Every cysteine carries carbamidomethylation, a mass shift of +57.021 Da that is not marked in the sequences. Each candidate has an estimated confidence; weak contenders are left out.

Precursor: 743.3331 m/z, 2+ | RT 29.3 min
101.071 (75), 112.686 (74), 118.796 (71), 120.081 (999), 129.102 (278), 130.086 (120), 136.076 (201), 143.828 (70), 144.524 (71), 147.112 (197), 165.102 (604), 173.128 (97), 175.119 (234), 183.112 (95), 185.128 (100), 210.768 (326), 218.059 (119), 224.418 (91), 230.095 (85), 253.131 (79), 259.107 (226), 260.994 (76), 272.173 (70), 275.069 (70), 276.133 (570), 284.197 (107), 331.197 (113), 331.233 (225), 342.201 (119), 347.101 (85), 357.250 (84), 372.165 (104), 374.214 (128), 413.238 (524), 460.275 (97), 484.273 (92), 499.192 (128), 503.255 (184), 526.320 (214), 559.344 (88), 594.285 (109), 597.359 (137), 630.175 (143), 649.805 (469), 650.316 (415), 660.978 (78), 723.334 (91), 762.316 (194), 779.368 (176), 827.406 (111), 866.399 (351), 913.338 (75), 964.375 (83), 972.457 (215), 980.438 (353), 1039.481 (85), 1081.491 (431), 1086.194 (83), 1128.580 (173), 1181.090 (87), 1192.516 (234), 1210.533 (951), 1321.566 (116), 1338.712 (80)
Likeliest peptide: FQETNSEFEQAR
Estimated confidence: near certain, 99%
Precursor mass error: -1.0 ppm
Matched intensity: 40%
Residues whose order the peaks leave open: F1-Q2, E7-F8, Q10-A11
Identified fragments:
| m/z | ion |
|---|---|
| 101.071 | Imm-Q |
| 120.081 | Imm-F |
| 175.119 | y1 |
| 259.107 | b2-NH3 |
| 276.133 | b2 |
| 374.214 | y3 |
| 503.255 | y4 |
| 779.368 | y6 |
| 866.399 | y7 |
| 980.438 | y8 |
| 1081.491 | y9 |
| 1192.516 | y10-H2O |
| 1210.533 | y10 |
| 1321.566 | y11-NH3 |

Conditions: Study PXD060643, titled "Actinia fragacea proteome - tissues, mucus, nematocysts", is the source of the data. The sample is from Actinia fragacea. The sample: material: nematocysts; extract: SDT buffer protein extract, trypsin digest. Proteolysis was carried out with trypsin. Which instrument? Q Exactive HF.